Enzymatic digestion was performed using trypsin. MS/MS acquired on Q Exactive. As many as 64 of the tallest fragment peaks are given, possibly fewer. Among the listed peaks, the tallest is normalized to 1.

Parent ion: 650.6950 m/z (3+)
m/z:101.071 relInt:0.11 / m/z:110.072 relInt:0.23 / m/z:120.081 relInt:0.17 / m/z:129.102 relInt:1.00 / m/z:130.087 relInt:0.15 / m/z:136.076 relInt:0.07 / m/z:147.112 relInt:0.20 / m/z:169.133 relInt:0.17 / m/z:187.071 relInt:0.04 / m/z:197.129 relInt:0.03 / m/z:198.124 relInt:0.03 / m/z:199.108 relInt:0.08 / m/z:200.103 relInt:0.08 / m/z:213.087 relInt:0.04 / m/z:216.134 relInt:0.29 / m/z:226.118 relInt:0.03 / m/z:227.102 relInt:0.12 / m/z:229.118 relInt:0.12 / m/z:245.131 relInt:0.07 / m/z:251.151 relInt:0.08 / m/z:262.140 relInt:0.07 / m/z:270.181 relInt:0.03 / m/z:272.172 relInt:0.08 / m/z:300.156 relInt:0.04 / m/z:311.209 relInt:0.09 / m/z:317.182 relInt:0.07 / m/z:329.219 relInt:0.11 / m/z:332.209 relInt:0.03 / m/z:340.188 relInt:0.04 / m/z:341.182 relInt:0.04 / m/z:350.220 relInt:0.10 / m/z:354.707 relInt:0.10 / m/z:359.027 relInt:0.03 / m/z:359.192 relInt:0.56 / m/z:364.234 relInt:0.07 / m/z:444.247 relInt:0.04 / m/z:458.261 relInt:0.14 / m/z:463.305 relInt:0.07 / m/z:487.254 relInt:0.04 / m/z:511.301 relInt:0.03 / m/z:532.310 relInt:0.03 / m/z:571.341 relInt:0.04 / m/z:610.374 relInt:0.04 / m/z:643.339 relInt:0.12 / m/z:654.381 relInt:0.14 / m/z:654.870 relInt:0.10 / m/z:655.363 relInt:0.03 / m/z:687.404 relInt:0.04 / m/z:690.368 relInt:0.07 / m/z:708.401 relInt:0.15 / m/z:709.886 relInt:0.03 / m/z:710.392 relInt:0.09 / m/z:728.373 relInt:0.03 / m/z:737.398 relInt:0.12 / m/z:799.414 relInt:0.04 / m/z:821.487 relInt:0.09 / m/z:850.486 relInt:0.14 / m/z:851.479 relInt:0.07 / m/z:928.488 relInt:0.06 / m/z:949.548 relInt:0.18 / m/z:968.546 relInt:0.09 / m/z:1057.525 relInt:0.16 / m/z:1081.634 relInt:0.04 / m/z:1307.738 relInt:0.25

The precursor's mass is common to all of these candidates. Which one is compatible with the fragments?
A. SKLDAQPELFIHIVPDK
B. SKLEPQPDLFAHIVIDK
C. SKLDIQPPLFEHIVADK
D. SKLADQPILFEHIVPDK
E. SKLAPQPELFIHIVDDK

A, sequence SKLDAQPELFIHIVPDK. Totals of matched b and y ions: 17 for A, 5 for B, 5 for C, 13 for D and 5 for E.

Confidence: confident
Ion assignments:
- 101.071: immonium Q
- 110.072: immonium H
- 120.081: immonium F
- 129.102: y1-H2O
- 130.087: y1-NH3
- 147.112: y1
- 169.133: int(VP-CO)
- 187.071: int(DA)
- 197.129: int(VP)
- 198.124: b2-H2O
- 199.108: b2-NH3
- 200.103: int(AQ)
- 213.087: int(PD)
- 216.134: b2
- 226.118: int(QP)
- 227.102: int(PE)
- 229.118: int(LD)
- 251.151: int(IH)
- 262.140: y2
- 300.156: int(LDA)
- 311.209: b3-H2O
- 329.219: b3
- 340.188: int(PEL)
- 341.182: y3-H2O
- 350.220: int(HIV)
- 354.707: y6++
- 359.192: y3
- 364.234: int(IHI)
- 444.247: b4
- 458.261: y4
- 463.305: int(IHIV)
- 487.254: int(PELF)
- 511.301: int(LFIH)
- 532.310: y9-H2O++
- 571.341: y5
- 643.339: b6
- 654.381: y11++
- 690.368: b12++
- 708.401: y6
- 709.886: y12-NH3++
- 737.398: int(PELFIH)
- 821.487: y7
- 968.546: y8
- 1081.634: y9
- 1307.738: y11